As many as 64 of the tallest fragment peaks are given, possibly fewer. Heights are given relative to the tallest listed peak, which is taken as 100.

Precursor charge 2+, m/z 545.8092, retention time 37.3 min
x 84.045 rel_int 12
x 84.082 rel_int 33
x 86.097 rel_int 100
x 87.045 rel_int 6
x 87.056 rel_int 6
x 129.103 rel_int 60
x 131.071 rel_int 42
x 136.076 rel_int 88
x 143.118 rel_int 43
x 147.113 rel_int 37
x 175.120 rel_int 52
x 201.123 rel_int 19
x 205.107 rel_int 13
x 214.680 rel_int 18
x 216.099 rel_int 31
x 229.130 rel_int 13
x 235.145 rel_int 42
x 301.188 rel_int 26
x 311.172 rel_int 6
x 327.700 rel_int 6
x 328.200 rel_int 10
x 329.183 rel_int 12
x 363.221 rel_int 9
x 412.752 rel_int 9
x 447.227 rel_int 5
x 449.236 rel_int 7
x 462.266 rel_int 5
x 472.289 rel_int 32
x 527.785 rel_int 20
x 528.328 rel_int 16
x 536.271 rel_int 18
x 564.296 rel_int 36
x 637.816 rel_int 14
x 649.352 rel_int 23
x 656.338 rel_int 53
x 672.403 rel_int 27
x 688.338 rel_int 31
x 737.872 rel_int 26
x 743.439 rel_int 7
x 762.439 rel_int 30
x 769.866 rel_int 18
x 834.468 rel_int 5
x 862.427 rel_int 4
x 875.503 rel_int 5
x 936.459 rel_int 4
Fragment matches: 86.10 is immonium L/I; 129.10 is y_1-18; 147.11 is y_1; 84.08 is immonium K-17; 216.10 is b_3; 762.44 is y_7; 301.19 is a_4; 649.35 is y_6; 536.27 is y_5; 329.18 is b_4; 449.24 is y_4; 743.44 is b_8; 87.06 is immonium N; 311.17 is b_4-18
Match: TGGILLSTNSK, 99%
Modified residues: none | Theoretical neutral mass: 1089.6030 Da | Explained intensity: 37% | Bonds covered: 7 of 10 | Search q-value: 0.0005

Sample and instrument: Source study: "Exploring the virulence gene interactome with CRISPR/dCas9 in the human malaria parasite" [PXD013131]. The sample material stems from Plasmodium falciparum 3D7. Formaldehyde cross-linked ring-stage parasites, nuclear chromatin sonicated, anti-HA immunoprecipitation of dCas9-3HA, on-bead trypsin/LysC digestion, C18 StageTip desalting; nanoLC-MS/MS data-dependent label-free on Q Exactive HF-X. Recorded for this sample: strain: 3D7. Digestion of the proteins employed trypsin. The spectra come from Q Exactive HF-X, and fragmentation was by HCD.